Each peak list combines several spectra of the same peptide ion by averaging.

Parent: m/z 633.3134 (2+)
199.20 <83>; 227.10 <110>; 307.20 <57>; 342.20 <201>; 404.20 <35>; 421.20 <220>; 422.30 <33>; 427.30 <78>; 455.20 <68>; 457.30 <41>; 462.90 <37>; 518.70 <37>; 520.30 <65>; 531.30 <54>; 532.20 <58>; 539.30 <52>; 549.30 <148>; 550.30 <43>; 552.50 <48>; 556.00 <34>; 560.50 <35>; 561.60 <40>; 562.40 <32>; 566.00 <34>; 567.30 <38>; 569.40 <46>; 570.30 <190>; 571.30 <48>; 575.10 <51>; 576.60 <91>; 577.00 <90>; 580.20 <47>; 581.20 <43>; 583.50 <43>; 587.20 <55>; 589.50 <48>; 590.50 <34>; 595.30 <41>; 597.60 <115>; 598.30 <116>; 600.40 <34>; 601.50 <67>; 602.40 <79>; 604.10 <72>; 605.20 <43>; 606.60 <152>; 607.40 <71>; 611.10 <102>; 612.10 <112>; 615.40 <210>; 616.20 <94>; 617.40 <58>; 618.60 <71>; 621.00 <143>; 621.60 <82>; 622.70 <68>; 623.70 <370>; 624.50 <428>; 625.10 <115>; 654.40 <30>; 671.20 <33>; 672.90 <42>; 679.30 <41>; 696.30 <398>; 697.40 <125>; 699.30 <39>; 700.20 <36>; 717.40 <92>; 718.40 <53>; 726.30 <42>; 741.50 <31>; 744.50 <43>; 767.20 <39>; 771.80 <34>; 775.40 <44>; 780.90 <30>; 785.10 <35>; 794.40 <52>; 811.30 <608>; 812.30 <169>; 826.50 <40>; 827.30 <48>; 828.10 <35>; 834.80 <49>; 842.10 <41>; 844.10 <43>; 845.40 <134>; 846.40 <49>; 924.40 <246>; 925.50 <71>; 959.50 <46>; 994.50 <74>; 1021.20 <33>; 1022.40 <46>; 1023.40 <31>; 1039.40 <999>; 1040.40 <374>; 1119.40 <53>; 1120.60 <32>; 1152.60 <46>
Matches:
1. ILDLDFQNC[Carbamidomethyl]K: 99%
Explained intensity: 58%
Source protein: Putative G3BP-like protein (nxt3, O94260)
Position in protein: 69-78
Taxon: Schizosaccharomyces pombe
Peaks accounted for:
y2 307.20
y3 421.20
y4 549.30
y5 696.30
y6 811.30
y7 924.40
y8 1039.40
y9 1152.60
y9(2+) 577.00
b2 227.10
b3 342.20
b4 455.20
b5 570.30
b6 717.40
b7 845.40
b8 959.50
y4-17 532.20
y5-17 679.30
y8-17 1022.40
b6-18 699.30
a2 199.20
a4 427.30
precursor-18(2+) 624.50
precursor-17(2+) 625.10
y3 M+1 422.30
y4 M+1 550.30
b5 M+1 571.30
y5 M+1 697.40
b6 M+1 718.40
y6 M+1 812.30
b7 M+1 846.40
y7 M+1 925.50
y8-17 M+1 1023.40
y8 M+1 1040.40

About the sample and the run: Sample species: Schizosaccharomyces pombe. For these spectra the fragmentation method was CID. MS2 resolution: low (0.5 m/z tolerance).